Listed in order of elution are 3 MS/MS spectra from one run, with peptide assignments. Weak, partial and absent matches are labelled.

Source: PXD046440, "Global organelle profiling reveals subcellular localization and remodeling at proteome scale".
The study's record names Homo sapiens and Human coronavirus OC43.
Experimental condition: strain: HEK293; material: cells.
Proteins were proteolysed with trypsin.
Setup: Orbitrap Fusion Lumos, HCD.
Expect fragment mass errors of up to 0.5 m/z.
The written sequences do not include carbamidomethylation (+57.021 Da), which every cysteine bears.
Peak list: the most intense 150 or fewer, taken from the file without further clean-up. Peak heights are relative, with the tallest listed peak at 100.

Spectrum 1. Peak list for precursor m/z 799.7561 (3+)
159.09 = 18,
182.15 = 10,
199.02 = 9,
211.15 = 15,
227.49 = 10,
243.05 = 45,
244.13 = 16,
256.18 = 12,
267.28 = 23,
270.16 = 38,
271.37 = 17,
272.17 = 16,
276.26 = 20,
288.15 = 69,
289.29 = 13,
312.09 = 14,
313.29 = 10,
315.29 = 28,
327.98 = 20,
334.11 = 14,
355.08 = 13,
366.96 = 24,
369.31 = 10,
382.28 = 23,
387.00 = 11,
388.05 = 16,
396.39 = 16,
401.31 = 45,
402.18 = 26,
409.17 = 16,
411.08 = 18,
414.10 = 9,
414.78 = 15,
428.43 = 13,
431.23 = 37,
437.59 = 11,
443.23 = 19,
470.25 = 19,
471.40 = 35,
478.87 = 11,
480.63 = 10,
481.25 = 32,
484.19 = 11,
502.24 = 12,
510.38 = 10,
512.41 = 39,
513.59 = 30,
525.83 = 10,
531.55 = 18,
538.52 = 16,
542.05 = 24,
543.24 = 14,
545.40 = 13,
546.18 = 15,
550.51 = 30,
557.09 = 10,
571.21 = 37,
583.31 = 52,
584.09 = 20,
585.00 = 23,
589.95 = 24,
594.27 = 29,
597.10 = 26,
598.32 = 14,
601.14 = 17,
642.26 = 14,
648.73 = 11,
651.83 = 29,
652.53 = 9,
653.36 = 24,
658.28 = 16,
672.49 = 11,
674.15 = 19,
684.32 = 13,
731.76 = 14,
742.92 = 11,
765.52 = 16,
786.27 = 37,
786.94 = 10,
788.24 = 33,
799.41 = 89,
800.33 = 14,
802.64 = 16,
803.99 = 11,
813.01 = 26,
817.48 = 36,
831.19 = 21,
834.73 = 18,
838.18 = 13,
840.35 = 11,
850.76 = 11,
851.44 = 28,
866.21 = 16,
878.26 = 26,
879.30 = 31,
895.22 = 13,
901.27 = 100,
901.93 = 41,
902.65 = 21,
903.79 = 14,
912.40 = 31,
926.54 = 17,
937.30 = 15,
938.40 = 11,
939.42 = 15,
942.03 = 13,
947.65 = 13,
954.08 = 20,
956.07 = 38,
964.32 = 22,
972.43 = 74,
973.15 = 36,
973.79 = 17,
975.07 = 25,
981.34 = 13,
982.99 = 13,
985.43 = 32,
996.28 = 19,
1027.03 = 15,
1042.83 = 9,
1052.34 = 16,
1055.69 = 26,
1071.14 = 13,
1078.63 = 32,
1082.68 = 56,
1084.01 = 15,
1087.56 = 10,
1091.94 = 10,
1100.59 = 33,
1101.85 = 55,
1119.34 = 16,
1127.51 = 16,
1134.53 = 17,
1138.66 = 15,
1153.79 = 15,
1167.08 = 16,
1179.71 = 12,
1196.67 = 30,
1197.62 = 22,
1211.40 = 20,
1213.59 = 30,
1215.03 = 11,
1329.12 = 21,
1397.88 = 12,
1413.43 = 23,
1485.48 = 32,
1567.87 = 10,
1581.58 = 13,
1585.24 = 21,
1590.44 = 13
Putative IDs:
1. ASELPVSEVASILQADLQNGLNK at M+1 0.75
2. ASELPVSEVASILQADLQN[Deamidated]GLNK 0.10
Species: Homo sapiens | Observed mass: 2396.246 Da (M+1 peak)
What each peak is, assuming the first:
  159.09 b2
  243.05 y2-H2O
  270.16 b3-H2O
  288.15 b3
  401.31 b4
  431.23 y4
  545.40 y5
  583.31 b12-H2O^2
  684.32 b7
  742.92 y14^2
  786.27 y7
  912.40 b9
  926.54 b18^2
  972.43 y9
  1100.59 y10
  1213.59 y11

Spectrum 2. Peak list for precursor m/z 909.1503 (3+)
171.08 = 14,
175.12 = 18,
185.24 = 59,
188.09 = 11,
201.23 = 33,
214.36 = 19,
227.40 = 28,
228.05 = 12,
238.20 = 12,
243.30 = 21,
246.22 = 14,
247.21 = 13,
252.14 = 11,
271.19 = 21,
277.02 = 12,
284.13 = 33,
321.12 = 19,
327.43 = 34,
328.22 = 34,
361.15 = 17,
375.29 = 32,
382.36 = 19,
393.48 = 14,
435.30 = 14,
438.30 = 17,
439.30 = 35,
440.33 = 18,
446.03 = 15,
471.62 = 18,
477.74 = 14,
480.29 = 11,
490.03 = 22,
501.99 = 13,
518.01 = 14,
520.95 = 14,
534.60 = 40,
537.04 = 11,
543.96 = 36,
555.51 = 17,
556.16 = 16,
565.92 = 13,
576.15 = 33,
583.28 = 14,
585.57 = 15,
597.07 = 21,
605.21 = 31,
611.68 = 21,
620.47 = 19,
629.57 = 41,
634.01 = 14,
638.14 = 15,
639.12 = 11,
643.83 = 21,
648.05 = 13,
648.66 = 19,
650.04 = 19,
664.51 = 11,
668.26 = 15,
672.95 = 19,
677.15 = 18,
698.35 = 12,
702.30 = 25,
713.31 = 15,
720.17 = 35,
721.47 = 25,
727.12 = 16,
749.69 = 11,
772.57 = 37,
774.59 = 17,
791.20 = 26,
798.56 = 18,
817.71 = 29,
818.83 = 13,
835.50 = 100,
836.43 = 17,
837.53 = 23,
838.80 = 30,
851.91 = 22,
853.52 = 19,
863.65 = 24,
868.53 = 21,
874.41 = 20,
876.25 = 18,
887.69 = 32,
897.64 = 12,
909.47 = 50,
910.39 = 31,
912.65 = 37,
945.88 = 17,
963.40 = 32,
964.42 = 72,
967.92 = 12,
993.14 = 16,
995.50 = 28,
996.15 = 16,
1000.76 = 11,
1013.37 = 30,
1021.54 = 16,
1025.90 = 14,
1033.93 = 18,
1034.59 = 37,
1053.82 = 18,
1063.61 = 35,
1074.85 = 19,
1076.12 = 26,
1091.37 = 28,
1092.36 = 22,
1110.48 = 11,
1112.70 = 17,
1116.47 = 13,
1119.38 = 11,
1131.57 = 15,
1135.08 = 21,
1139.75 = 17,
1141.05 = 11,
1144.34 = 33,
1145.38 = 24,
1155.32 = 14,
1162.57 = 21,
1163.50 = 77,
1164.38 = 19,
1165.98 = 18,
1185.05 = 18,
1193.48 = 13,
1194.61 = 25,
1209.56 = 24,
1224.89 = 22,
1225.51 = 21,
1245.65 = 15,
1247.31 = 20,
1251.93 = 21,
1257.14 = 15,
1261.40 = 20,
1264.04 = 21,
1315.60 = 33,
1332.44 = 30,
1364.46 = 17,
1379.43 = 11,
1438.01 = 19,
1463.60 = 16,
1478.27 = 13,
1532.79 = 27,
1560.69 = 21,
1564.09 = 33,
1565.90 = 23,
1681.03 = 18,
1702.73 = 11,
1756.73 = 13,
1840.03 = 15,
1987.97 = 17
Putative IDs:
1. LVNLYGLLHGLQAAVAQQDTLMEAR at M+1 0.25
2. LVNLYGLLHGLQ[Deamidated]AAVAQQDTLMEAR 0.20
3. LVNLYGLLHGLQAAVAQQ[Deamidated]DTLMEAR 0.20
4. LVN[Deamidated]LYGLLHGLQAAVAQQDTLMEAR 0.05
Observed mass: 2724.429 Da (M+1 peak)
What each peak is, assuming the first:
  175.12 y1
  185.24 a2
  246.22 y2
  327.43 b3
  375.29 y3
  720.17 y6
  817.71 b16^2
  835.50 y7
  836.43 y7 13C
  868.53 b8-H2O
  945.88 b18^2
  963.40 y8
  1053.82 b20^2
  1110.48 b21^2
  1162.57 y10

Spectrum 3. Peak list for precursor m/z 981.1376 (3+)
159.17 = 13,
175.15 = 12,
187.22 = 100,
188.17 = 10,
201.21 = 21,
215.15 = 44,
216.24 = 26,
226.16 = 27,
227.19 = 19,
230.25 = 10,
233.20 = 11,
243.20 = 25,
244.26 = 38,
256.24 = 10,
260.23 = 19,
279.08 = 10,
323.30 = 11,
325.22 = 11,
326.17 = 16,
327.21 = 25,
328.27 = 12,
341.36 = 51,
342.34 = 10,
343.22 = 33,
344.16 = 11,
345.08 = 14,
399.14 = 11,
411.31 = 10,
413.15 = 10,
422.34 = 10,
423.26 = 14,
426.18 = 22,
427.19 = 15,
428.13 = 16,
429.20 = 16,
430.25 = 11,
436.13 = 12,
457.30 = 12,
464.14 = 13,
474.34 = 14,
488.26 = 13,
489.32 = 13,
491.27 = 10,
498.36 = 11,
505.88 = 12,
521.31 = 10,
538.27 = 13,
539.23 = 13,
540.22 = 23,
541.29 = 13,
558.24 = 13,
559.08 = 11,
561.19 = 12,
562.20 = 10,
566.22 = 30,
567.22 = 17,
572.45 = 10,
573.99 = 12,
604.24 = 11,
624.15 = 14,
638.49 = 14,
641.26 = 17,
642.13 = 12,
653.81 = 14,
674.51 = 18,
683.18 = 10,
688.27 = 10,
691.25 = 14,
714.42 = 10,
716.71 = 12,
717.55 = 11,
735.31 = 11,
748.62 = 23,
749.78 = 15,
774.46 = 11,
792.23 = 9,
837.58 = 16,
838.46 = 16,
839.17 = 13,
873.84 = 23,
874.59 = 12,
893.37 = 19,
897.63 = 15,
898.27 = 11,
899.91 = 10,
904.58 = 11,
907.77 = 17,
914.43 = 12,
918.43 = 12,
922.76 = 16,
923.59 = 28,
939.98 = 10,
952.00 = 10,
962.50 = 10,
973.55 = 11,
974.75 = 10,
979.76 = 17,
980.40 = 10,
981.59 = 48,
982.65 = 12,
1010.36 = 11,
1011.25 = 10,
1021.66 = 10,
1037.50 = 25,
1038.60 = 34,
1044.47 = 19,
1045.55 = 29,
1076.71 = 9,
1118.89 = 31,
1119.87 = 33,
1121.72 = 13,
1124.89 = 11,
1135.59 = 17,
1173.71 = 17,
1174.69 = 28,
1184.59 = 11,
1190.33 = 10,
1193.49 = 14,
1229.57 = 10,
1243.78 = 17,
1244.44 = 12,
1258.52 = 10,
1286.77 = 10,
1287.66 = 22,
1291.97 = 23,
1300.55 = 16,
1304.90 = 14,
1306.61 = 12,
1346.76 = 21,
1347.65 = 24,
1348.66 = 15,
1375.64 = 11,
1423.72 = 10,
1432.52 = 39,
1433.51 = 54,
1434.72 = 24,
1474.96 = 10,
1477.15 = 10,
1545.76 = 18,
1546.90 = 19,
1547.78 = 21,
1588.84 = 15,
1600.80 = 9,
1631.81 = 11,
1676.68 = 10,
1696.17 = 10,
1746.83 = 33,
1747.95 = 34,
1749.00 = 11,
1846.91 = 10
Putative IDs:
1. DVQNTFYDIVAELGAMEHAQ[Deamidated]AVDYIK 0.35
2. DVQNTFYDIVAELGAMEHAQAVDYIK at M+1 0.30
Observed mass: 2940.391 Da
What each peak is, assuming the first:
  187.22 a2
  215.15 b2
  243.20 y2-NH3
  260.23 y2
  325.22 b3-H2O
  326.17 b3-NH3
  343.22 b3
  423.26 y3
  457.30 b4
  521.31 y4-NH3
  538.27 y4
  540.22 b5-H2O
  558.24 b5
  837.58 y7
  838.46 y15^2
  923.59 y17^2
  1037.50 y19^2
  1045.55 y9
  1118.89 y20^2
  1174.69 y10
  1287.66 y11-H2O
  1433.51 y13
  1547.78 b14-H2O
  1746.83 y16
  1747.95 y16 13C